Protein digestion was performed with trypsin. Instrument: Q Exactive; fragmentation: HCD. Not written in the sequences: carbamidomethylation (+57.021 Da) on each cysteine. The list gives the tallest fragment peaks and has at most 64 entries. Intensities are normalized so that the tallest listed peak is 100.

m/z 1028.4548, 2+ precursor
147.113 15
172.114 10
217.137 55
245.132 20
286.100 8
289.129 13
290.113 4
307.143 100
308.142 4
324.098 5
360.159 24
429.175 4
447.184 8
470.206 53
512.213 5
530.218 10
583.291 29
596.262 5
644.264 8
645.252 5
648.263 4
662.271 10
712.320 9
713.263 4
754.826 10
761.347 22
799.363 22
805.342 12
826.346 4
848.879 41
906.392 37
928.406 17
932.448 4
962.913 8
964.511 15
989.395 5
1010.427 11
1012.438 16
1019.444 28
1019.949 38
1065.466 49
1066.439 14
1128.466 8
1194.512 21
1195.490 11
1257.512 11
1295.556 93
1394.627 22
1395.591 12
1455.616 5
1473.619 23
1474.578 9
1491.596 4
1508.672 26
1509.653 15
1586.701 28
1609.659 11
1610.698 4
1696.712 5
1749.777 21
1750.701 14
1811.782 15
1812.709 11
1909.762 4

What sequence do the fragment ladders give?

Charge 2+ and m/z 1028.4548 put the neutral mass of the precursor at 2054.895 Da.

y ladder (C-terminus first), start = water + proton (19.018):
y1 147.113: +128.095 = K
y2 307.143: +160.030 = C(+57.02)
y3 470.206: +163.063 = Y
y4 583.291: +113.085 = L/I
y6 799.363: +216.072 = maybe D + T, or E + S; order not shown
y7 928.406: +129.043 = E
y8 1065.466: +137.060 = H
y9 1194.512: +129.046 = E
y10 1295.556: +101.044 = T
y11 1394.627: +99.071 = V
y12 1508.672: +114.045 = N
y 1811.782: +303.110 = a gap, left open
From the final y ion to the whole peptide (MH+): 244.12 = maybe F + P, or L/I + M; order not shown

b ladder, starting at 1.007 for a proton, read from the N-terminus:
b2 245.132: +244.125 = maybe F + P, or L/I + M; order not shown
b3 360.159: +115.027 = D
b4 447.184: +87.025 = S
b 761.347: +314.163 = maybe K + W; order not shown
b 1473.619: +712.272 = a gap, left open
b 1586.701: +113.082 = L/I
b 1749.777: +163.076 = Y
What remains between the final b ion and the whole peptide (MH+, less water)? 288.11 = maybe C(+57.02) + K; order not shown

The complement of y 1508.672 lies 101.05 from b 447.184: T

Sequence with mass gaps: (244.125 Da)DSTNVTEHE(216.072 Da)LYCK. I and L are not distinguished.

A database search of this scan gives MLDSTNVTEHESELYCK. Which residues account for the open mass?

- ML: calculated 244.125, observed 244.125
- SE: calculated 216.075, observed 216.072
Peptide mass: 2054.893 Da (calculated).

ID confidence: 99%
Peak assignments:
  147.113 y1
  217.137 a2
  245.132 b2
  290.113 y2-NH3
  307.143 y2
  360.159 b3
  429.175 b4-H2O
  447.184 b4
  470.206 y3
  583.291 y4
  644.264 b6-H2O
  645.252 b6-NH3
  761.347 b7
  799.363 y6
  848.879 y14^2+
  906.392 y15^2+
  928.406 y7
  1019.444 precursor-H2O^2+
  1019.949 precursor-NH3^2+
  1065.466 y8
  1194.512 y9
  1295.556 y10
  1394.627 y11
  1455.616 b13-H2O
  1473.619 b13
  1508.672 y12
  1586.701 b14
  1749.777 b15
  1811.782 y15